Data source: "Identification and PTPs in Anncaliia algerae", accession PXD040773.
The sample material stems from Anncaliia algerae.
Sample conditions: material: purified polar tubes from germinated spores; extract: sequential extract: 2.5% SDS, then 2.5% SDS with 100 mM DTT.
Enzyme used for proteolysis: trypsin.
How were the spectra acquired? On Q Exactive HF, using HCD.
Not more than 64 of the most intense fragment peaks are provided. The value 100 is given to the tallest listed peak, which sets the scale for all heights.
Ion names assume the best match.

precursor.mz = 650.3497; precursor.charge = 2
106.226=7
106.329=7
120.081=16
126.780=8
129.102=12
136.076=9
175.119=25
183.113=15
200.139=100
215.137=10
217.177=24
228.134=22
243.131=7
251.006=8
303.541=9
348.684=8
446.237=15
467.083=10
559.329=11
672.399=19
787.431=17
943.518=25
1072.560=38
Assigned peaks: 175.12 y1, 446.24 y4, 559.33 y5, 672.40 y6, 787.43 y7, 943.52 y9, 1072.56 y10, 228.13 b2, 200.14 a2
Potential peptides: {"NIEGVDLIGVDR": "near certain"}
Backbone bonds with an ion: 7 of 11; Organism: Anncaliia algerae